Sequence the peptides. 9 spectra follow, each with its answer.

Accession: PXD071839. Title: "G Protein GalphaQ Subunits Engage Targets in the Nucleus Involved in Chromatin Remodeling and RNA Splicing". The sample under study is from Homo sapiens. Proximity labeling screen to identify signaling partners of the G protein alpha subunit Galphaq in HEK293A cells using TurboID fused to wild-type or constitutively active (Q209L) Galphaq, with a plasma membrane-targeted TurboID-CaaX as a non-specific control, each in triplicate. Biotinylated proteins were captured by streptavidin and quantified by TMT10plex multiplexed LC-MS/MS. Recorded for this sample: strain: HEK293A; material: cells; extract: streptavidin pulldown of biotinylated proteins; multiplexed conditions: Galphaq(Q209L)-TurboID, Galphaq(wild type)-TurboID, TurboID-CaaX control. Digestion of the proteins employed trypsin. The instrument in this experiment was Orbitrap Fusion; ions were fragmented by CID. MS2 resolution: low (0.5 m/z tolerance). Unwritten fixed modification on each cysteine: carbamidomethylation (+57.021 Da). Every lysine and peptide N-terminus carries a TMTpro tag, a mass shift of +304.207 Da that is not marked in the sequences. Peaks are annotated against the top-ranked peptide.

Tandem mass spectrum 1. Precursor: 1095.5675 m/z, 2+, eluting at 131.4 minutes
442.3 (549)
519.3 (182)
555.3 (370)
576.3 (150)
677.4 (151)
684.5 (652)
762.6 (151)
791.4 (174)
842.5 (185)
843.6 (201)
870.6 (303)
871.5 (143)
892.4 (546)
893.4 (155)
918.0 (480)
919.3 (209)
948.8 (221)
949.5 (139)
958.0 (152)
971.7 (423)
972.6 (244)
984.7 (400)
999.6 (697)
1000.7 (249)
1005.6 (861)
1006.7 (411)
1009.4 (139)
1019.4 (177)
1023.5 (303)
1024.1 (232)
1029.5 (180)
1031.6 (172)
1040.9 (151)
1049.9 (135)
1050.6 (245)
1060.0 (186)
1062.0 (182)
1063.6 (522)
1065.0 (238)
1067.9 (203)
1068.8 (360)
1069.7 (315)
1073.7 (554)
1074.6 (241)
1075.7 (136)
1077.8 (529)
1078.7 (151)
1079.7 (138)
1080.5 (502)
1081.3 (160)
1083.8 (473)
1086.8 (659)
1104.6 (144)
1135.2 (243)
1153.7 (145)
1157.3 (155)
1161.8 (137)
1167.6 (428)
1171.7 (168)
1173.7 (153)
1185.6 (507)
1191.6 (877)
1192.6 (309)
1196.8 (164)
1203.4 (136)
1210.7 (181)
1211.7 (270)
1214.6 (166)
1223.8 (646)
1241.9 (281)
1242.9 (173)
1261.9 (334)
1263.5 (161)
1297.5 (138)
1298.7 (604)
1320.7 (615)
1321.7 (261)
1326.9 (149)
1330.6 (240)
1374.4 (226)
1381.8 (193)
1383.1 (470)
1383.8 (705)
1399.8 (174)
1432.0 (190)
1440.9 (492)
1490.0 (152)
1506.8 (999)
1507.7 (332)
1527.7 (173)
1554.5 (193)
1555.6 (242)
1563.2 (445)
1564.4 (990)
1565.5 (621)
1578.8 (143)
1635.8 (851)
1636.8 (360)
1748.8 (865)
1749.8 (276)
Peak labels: 1506.8 (y13) | 1191.6 (y11) | 1748.8 (y15) | 1005.6 (y9) | 1635.8 (y14) | 999.6 (b5) | 1086.8 (parent-18^2) | 684.5 (b3) | 1320.7 (y12) | 1298.7 (b8) | 442.3 (b1) | 892.4 (y8) | 1185.6 (b7) | 1167.6 (b7-18) | 1006.7 (y9+i) | 555.3 (b2) | 1636.8 (y14+i) | 1507.7 (y13+i) | 1192.6 (y11+i) | 870.6 (b4) | 1749.8 (y15+i) | 1321.7 (y12+i) | 1000.7 (b5+i) | 843.6 (b12^2) | 1381.8 (b9-18) | 842.5 (a4) | 791.4 (y7) | 1399.8 (b9) | 893.4 (y8+i) | 677.4 (y6) | 576.3 (y5) | 1104.6 (y10) | 871.5 (b4+i)
Matches:
* HIEWESVLTNTAGCLR [99%]
Neutral mass: 2189.120 Da

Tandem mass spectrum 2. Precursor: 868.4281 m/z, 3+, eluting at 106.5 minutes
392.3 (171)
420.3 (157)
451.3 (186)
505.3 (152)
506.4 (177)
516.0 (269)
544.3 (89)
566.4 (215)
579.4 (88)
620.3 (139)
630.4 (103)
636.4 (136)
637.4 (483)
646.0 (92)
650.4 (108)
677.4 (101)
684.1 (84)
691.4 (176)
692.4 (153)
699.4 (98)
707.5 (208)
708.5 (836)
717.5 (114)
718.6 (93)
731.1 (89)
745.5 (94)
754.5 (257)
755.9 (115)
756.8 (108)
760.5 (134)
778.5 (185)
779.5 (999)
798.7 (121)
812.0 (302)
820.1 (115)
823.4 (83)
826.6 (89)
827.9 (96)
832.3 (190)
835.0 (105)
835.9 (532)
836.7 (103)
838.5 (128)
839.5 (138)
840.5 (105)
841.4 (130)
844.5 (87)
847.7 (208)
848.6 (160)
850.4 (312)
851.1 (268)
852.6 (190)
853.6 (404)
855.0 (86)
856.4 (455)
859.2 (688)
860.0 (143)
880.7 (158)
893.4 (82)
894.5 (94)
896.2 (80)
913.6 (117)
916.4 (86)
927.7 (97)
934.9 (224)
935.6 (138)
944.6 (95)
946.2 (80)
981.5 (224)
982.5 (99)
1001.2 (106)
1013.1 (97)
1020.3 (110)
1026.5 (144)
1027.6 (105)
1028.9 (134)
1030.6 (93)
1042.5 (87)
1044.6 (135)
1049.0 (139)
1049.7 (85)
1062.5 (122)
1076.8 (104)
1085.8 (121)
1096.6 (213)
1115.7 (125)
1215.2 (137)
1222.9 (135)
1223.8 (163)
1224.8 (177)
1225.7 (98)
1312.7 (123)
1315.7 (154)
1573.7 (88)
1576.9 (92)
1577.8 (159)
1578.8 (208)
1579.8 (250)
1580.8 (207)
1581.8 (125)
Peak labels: 835.9 (y14-18^2) | 853.6 (b13-18^2) | 812.0 (b12^2) | 516.0 (b7^2) | 754.5 (b11^2) | 981.5 (y8) | 566.4 (b8^2) | 1096.6 (y9) | 778.5 (b5) | 880.7 (y7) | 1215.2 (b19^2) | 760.5 (b5-18) | 1312.7 (y11) | 913.6 (y15^2) | 717.5 (y6) | 630.4 (y5) | 677.4 (b4) | 982.5 (y8+i) | 699.4 (y6-18) | 1030.6 (b7) | 1573.7 (y13)
Matches:
* LGTTTHDTCSEDTYSTLLQR [99%]
Neutral mass: 2602.262 Da

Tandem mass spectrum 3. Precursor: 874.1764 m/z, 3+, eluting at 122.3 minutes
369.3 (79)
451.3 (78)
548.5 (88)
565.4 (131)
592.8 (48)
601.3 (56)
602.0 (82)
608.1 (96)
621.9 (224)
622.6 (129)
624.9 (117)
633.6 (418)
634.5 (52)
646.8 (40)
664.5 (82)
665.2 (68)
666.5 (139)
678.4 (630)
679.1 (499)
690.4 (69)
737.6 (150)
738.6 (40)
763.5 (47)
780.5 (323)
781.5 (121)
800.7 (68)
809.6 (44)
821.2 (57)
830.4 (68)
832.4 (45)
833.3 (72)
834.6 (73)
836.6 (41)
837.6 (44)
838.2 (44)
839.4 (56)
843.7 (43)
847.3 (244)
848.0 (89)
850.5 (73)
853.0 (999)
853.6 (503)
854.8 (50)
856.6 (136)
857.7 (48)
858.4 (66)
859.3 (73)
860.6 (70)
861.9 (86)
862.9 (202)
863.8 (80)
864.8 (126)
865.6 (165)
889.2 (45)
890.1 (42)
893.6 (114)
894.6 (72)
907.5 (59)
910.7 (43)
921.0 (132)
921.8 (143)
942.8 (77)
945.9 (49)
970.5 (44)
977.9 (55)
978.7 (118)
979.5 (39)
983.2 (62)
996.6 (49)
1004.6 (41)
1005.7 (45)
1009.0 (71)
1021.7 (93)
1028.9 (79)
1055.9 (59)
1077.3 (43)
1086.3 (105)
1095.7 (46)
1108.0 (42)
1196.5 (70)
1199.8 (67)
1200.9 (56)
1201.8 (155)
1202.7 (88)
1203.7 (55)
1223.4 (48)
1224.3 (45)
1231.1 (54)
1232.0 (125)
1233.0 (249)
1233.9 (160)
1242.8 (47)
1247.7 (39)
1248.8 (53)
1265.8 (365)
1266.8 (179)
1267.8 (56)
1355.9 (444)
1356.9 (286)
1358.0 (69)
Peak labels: 678.4 (b6^2) | 1355.9 (b6) | 633.6 (y8^2) | 1265.8 (y8) | 780.5 (y4) | 1356.9 (b6+i) | 621.9 (b5^2) | 1266.8 (y8+i) | 737.6 (b1) | 666.5 (y3) | 921.0 (b10^2) | 565.4 (y2) | 864.8 (b9^2) | 781.5 (y4+i) | 893.6 (y5) | 1021.7 (y6) | 548.5 (b4^2 or y2-17) | 451.3 (y1) | 834.6 (b2) | 894.6 (y5+i) | 800.7 (b8^2) | 1242.8 (b5) | 1095.7 (b4) | 1004.6 (y6-17) | 738.6 (b1+i)
Matches:
* KPFNFLPM[Oxidation]QINTNK [99%]
Neutral mass: 2619.507 Da

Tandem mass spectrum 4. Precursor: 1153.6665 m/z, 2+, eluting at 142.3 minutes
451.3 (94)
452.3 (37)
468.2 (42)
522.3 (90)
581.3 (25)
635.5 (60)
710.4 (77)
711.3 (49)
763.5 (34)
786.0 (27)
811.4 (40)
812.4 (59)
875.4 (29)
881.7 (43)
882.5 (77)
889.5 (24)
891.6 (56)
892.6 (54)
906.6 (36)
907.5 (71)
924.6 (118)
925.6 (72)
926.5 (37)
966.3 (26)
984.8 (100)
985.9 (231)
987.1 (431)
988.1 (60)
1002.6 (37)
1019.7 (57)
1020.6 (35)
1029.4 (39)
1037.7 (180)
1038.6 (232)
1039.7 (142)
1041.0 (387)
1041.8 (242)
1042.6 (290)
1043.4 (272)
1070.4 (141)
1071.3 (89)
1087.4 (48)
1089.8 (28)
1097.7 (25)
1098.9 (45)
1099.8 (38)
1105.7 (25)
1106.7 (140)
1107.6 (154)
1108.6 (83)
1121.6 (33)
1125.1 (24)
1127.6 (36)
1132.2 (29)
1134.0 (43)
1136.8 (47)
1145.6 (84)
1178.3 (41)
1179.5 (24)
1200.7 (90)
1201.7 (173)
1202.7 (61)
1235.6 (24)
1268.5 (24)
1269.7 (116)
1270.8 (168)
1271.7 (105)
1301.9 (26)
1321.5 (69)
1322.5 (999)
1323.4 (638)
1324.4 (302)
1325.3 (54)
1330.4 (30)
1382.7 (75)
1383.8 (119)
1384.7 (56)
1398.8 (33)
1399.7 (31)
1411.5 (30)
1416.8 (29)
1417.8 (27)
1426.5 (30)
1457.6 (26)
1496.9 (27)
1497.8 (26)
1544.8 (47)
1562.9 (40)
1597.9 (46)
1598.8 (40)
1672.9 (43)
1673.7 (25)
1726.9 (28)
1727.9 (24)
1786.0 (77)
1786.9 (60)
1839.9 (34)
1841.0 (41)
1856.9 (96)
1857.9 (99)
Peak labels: 1037.7 (b6) | 1270.8 (b8-17) | 1106.7 (y7) | 924.6 (b5) | 1269.7 (y8) | 1271.7 (b8-17+i) | 451.3 (y1) | 522.3 (y2) | 1200.7 (b7) | 710.4 (b3) | 1382.7 (y9) | 925.6 (b5+i) | 635.5 (y3) | 891.6 (y5) | 468.2 (b1) | 811.4 (b4) | 452.3 (y1+i) | 1002.6 (y6-17) | 906.6 (b5-18) | 763.5 (y4) | 1398.8 (b9-17) | 1399.7 (b9-17+i)
Matches:
* YLETLLYSQQQLAK [90%]
Neutral mass: 2305.318 Da

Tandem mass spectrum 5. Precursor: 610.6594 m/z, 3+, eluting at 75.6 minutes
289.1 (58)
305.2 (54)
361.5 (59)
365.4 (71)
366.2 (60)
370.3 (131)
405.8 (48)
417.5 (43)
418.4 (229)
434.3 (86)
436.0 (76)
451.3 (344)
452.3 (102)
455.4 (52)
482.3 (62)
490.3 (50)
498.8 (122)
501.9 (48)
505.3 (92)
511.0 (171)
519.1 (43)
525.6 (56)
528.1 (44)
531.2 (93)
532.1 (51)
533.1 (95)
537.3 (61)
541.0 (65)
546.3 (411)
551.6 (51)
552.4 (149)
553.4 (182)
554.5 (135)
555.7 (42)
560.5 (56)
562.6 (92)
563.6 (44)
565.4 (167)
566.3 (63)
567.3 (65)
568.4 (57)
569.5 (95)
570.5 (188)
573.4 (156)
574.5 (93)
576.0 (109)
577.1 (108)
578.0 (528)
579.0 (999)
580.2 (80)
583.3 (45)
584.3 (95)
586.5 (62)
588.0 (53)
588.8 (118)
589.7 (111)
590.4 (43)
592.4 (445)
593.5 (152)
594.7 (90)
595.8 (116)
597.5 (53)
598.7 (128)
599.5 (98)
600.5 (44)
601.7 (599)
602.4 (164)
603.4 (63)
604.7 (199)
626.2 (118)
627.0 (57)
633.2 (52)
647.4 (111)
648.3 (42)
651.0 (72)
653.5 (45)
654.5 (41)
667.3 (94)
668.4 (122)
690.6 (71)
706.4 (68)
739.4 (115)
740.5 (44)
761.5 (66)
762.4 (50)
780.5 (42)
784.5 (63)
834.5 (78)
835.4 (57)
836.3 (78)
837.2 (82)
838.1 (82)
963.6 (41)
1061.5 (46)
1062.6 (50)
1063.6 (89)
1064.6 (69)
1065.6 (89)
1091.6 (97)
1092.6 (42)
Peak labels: 546.3 (b8^2) | 451.3 (y1) | 604.7 (parent-18^3) | 511.0 (b7^2) | 565.4 (a3) | 370.3 (y3^2) | 498.8 (y6^2) | 626.2 (b9^2) | 739.4 (y3) | 452.3 (y1+i) | 1091.6 (b8) | 434.3 (y5^2 or y1-17) | 834.5 (b5) | 706.4 (b4) | 740.5 (y3+i) | 1092.6 (b8+i) | 963.6 (b6)
Matches:
* SNSLQEGACQK [99%]
Neutral mass: 1828.956 Da

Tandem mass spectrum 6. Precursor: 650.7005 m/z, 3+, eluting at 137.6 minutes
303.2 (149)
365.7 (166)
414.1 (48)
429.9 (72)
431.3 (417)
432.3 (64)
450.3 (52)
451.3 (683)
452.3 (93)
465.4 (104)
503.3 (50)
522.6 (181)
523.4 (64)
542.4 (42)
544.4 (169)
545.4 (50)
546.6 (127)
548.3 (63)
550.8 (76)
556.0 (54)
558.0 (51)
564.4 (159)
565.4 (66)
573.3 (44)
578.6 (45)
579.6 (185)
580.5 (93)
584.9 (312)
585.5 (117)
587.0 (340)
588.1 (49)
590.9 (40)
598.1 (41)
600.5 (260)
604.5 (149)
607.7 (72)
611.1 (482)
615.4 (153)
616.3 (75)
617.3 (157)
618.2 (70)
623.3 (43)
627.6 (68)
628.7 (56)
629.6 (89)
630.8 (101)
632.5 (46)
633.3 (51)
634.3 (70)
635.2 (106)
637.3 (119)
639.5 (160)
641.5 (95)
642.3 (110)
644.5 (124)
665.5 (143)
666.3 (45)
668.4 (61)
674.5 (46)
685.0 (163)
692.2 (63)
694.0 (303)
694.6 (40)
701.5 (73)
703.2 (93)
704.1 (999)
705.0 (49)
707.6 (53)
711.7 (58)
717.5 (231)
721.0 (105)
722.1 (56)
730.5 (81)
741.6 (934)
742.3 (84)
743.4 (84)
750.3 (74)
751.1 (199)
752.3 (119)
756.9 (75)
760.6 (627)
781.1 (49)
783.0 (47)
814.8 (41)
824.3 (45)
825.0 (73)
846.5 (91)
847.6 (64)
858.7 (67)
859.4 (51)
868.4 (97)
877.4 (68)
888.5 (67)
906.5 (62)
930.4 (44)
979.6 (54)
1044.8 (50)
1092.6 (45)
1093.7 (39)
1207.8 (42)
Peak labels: 704.1 (b10^2) | 760.6 (b11^2) | 611.1 (y10^2) | 431.3 (y3) | 694.0 (y12-18^2) | 600.5 (b3-17) | 544.4 (y4) | 617.3 (b3) | 615.4 (y5) | 604.5 (b8^2) | 303.2 (y2) | 703.2 (y12^2) | 743.4 (y6) | 730.5 (b4) | 616.3 (y5+i) | 618.2 (b3+i) | 858.7 (b5) | 432.3 (y3+i) | 906.5 (y7) | 668.4 (b9^2) | 1044.8 (b7) | 545.4 (y4+i) | 1092.6 (y9) | 1207.8 (b8) | 1093.7 (y9+i)
Matches:
* LQALQADYQALQQR [99%]
Neutral mass: 1949.080 Da

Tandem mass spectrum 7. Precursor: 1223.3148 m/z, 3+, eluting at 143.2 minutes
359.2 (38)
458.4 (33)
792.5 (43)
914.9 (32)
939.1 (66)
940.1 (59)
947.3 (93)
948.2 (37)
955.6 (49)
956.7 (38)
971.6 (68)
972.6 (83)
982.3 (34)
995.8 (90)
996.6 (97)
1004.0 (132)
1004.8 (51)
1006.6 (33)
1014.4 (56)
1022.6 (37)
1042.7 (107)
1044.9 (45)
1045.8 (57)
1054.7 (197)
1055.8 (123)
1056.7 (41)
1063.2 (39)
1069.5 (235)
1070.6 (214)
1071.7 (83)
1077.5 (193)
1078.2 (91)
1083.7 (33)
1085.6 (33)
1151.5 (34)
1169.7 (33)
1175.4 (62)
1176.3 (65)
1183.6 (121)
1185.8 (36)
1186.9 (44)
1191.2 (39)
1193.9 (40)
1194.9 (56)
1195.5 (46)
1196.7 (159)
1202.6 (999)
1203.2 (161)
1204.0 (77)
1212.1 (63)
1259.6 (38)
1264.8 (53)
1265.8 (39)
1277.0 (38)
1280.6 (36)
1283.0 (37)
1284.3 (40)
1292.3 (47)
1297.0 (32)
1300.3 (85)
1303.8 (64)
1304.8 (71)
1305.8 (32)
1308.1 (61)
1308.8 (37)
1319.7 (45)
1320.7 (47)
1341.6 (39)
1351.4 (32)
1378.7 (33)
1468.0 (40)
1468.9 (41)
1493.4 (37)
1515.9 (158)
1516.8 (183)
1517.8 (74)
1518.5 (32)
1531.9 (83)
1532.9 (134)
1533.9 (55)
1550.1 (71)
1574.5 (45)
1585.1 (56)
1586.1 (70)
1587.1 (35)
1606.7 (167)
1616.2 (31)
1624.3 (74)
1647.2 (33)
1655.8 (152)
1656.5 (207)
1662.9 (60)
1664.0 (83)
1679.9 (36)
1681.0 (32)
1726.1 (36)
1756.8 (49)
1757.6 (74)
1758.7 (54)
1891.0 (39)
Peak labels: 1202.6 (y21^2) | 1069.5 (b16^2) | 1054.7 (b7) | 1655.8 (b27^2) | 1055.8 (b7+i) | 1078.2 (y29^3) | 995.8 (b15^2) | 1531.9 (y14) | 1175.4 (b18^2) | 1264.8 (b9) | 955.6 (b6) | 1292.3 (b20^2) | 1319.7 (y12) | 792.5 (b5) | 1265.8 (b9+i) | 956.7 (b6+i) | 359.2 (y3) | 1151.5 (b8) | 1085.6 (y10) | 458.4 (y4)
Matches:
* MITAAYVPLPTYHNLFPDSM[Oxidation]TATQLLVPSR [85%]
Neutral mass: 3666.923 Da

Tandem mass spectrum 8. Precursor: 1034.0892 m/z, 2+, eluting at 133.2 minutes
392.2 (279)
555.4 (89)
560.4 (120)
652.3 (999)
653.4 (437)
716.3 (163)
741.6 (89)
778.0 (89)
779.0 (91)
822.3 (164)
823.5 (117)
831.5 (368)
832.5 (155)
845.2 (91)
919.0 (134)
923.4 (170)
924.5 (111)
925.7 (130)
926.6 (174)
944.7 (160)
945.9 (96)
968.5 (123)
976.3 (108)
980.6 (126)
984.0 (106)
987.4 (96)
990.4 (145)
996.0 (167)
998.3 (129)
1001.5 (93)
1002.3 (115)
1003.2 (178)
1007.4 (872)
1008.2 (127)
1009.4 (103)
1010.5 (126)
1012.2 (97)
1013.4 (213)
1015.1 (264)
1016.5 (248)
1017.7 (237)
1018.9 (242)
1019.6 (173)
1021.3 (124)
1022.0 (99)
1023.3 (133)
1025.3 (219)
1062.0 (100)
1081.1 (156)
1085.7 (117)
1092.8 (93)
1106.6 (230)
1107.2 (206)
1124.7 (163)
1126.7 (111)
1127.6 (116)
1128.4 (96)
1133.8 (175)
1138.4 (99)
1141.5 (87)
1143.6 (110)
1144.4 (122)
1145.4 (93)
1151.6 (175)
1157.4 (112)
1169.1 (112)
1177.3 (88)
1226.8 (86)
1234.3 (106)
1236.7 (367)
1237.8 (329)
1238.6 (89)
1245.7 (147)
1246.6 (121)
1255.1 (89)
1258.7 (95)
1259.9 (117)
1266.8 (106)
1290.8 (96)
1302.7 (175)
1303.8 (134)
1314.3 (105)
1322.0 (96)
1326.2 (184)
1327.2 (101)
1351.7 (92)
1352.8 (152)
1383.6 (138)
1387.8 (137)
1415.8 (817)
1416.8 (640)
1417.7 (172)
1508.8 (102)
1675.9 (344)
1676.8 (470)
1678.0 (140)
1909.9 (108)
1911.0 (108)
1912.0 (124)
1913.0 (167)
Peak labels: 652.3 (y6) | 1415.8 (b12) | 1416.8 (b12+i) | 653.4 (y6+i) | 831.5 (b6) | 1236.7 (y12) | 1675.9 (y17) | 1237.8 (y12+i) | 392.2 (b1) | 1106.6 (y11-17) | 1025.3 (parent-18^2) | 1302.7 (b11) | 926.6 (b7-18) | 923.4 (y9) | 822.3 (y8) | 716.3 (b5) | 944.7 (b7) | 832.5 (b6+i) | 1245.7 (b10) | 1387.8 (a12) | 1303.8 (b11+i) | 1246.6 (b10+i) | 560.4 (b3) | 924.5 (y9+i) | 1351.7 (y13) | 555.4 (y5)
Matches:
* SPAGVDLSLTGLPPPVSR [99%]
Neutral mass: 2066.164 Da

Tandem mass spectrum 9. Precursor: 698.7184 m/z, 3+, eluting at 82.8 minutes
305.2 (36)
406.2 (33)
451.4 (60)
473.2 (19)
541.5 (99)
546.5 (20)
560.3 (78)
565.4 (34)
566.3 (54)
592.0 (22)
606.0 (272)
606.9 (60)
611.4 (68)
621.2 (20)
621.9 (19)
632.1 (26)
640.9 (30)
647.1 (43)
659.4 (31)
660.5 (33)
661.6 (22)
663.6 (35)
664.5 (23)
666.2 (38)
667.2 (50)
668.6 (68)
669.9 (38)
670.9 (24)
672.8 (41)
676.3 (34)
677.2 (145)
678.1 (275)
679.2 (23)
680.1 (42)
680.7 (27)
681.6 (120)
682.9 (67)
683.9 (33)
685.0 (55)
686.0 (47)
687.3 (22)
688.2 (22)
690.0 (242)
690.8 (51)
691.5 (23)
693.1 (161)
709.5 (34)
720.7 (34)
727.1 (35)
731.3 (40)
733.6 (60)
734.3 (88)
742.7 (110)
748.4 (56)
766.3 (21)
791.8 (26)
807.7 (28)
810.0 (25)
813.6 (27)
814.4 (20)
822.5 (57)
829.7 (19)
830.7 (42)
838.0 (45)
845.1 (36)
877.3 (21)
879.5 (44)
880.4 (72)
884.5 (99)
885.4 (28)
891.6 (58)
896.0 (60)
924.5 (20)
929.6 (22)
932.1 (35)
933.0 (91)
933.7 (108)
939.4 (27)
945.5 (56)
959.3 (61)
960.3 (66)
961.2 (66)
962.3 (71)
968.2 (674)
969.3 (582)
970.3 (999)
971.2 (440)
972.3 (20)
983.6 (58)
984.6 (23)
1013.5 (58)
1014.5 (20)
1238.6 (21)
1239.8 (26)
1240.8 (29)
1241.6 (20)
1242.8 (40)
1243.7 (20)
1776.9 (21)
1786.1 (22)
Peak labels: 606.0 (b5^2) | 690.0 (b6-18^2) | 693.1 (parent-18^3) | 742.7 (b7^2) | 884.5 (y4) | 541.5 (b4^2) | 734.3 (b7-17^2) | 611.4 (y2) | 451.4 (y1) | 1013.5 (y5) | 822.5 (b8^2) | 845.1 (y8^2) | 406.2 (b1) | 885.4 (y4+i) | 924.5 (a3) | 1014.5 (y5+i)
Matches:
* TKNEEWSCK [90%]
Neutral mass: 2093.133 Da